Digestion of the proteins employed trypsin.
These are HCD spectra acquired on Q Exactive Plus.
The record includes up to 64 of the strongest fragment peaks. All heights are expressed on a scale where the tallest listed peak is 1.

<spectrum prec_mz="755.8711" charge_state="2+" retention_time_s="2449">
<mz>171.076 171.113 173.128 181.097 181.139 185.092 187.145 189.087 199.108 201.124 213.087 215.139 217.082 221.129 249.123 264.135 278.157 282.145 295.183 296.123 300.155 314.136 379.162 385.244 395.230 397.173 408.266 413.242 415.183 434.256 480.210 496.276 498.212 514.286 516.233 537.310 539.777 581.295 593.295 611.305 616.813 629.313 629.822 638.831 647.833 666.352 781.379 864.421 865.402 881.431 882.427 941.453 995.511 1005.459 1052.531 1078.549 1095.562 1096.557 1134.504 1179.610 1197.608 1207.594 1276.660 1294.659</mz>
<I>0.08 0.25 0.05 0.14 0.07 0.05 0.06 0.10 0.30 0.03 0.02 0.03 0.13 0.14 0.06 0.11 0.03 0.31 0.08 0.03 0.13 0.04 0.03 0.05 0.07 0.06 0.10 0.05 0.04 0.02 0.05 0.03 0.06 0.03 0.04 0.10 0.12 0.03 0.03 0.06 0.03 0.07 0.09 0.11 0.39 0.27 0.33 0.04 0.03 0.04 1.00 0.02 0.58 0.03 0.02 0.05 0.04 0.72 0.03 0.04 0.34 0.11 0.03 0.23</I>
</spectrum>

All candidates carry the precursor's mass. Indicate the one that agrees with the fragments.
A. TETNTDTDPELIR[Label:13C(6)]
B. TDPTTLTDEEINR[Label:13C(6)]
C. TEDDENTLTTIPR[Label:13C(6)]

Option B: TDPTTLTDEEINR[Label:13C(6)]. Number of matched b and y ions: 2 for A, 17 for B and 1 for C.

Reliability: 0.99
Peak assignments: 171.113 is PT-CO internal; 181.097 is PT-H2O internal; 181.139 is y1+; 185.092 is DP-CO internal; 187.145 is TL-CO internal; 189.087 is a2+; 199.108 is PT internal; 213.087 is DP internal; 215.139 is TL internal; 217.082 is b2+; 278.157 is y2-NH3+; 282.145 is PTT-H2O internal; 295.183 is y2+; 296.123 is b3-H2O+; 300.155 is PTT internal; 314.136 is b3+; 397.173 is b4-H2O+; 408.266 is y3+; 413.242 is PTTL internal; 415.183 is b4+; 514.286 is PTTLT internal; 516.233 is b5+; 537.310 is y4+; 539.777 is y9-H2O++; 611.305 is b6-H2O+; 629.313 is b6+; 638.831 is y11-H2O++; 647.833 is y11++; 666.352 is y5+; 781.379 is y6+; 864.421 is y7-H2O+; 865.402 is y7-NH3+; 882.427 is y7+; 995.511 is y8+; 1078.549 is y9-H2O+; 1096.557 is y9+; 1197.608 is y10+; 1276.660 is y11-H2O+; 1294.659 is y11+